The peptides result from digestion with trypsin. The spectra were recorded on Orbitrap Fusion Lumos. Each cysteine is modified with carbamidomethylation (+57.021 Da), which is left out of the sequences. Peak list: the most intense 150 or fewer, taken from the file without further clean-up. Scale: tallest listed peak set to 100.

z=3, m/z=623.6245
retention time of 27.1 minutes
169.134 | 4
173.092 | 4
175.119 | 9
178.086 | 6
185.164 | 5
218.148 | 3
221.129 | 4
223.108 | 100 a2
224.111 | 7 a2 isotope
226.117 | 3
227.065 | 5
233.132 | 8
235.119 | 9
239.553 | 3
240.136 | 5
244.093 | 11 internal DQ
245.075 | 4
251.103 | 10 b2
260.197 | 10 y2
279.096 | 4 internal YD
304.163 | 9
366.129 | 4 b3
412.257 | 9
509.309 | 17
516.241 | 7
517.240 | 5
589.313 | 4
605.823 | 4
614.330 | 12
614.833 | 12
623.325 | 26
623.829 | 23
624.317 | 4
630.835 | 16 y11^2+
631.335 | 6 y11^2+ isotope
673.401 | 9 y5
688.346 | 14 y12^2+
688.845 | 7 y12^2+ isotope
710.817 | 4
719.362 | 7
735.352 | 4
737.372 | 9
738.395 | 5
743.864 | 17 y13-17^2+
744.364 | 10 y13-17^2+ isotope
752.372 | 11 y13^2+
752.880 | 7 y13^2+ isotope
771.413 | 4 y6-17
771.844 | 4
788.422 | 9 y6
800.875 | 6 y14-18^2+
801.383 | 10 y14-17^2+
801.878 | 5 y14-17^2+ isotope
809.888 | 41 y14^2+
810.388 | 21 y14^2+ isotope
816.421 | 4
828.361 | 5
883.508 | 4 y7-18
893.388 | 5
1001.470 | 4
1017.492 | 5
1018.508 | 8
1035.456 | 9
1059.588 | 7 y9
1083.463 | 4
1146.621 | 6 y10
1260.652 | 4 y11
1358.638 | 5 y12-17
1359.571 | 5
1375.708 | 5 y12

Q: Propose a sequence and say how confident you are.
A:
- SYDQDNSGTIDRQELK [0.99]

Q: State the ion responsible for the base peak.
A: The signal at m/z 223.108 is annotated a2: the first 2 residues (SY), charge 1+, minus CO.

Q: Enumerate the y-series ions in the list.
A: y2, y5, y6, y9, y10, y11, y12, y13 and y14.

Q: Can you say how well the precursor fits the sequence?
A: Referenced to the computed m/z of 623.6255, the error is -1.7 ppm.

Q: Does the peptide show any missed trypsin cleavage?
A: It contains 1, located after R12.